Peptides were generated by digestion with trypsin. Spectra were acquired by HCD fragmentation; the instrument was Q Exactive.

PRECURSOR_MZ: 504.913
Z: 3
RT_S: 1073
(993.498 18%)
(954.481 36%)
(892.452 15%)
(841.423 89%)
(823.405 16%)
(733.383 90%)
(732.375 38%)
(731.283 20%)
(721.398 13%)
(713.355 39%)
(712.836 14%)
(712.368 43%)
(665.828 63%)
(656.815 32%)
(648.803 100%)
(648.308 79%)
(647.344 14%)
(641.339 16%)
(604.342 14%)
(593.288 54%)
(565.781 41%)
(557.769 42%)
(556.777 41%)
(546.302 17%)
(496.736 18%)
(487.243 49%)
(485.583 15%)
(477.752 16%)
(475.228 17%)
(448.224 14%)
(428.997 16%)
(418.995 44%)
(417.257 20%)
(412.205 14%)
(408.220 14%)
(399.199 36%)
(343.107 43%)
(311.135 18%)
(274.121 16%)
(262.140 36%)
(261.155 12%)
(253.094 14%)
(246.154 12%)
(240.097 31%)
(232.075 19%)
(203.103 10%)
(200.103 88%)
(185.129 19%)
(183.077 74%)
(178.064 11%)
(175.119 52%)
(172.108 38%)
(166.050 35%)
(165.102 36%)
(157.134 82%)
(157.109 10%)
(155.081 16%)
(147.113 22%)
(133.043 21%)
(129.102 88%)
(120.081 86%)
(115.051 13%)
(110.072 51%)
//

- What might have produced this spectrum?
  1) AQQAC[+57.0215]IEAK[+114.0429]HDK | 99%

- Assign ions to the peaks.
  y_1+: 147.113
y_2+: 262.140
y_4+: 641.339
y_5+: 712.368
y_6+: 841.423
y_7++: 477.752
y_9++: 593.288
b_2+: 200.103
b_4+: 399.199
b_9++: 557.769
y_1-H2O+: 129.102
y_6-H2O+: 823.405
y_6-H2O++: 412.205
y_10-H2O++: 648.308
y_10-NH3++: 648.803
y_11-NH3++: 712.836
b_2-NH3+: 183.077
b_3-NH3+: 311.135
a_2+: 172.108
immonium H: 110.072
immonium C(cam): 133.043

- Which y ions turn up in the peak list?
  y1, y2, y4, y5, y6, y7 and y9.

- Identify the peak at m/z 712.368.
  The ion observed at m/z 712.368 is y_5+. It represents the last 5 residues (AKHDK), charge 1+.

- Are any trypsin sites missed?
  None present.